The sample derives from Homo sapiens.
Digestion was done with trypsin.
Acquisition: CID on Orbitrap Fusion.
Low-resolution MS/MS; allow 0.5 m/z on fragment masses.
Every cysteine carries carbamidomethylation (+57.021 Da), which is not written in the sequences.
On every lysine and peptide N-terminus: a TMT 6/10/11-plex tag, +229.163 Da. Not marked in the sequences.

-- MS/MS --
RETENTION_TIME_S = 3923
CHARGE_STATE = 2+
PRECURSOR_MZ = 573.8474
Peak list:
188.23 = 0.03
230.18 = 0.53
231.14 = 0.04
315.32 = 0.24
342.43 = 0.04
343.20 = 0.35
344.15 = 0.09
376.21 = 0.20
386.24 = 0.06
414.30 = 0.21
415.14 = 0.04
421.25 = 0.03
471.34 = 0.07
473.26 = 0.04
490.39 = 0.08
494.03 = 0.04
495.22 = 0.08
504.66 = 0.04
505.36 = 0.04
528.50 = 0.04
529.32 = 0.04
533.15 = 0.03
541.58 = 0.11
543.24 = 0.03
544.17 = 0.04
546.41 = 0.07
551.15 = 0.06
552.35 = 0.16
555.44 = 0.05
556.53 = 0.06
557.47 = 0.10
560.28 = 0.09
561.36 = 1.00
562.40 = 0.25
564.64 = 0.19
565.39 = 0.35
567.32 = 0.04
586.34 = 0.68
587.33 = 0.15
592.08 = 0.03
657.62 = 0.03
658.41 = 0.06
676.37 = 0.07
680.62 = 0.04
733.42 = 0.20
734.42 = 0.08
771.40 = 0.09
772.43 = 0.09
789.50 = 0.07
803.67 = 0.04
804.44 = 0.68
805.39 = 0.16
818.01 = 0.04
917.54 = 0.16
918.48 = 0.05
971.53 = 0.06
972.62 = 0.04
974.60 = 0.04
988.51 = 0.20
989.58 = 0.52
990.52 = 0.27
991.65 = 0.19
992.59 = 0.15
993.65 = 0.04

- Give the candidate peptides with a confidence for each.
  IAGDANK
Confidence in the match: 0.99

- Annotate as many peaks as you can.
  a(1) 315.32
b(1) 343.20
y(1) 376.21
a(2) 386.24
b(2) 414.30
b(2) isotope 415.14
b(3) 471.34
y(2)-NH3 473.26
y(2) 490.39
y(3) 561.36
y(3) isotope 562.40
b(4) 586.34
b(4) isotope 587.33
y(4)-H2O 658.41
y(4) 676.37
y(5) 733.42
y(5) isotope 734.42
b(6) 771.40
y(6) 804.44
y(6) isotope 805.39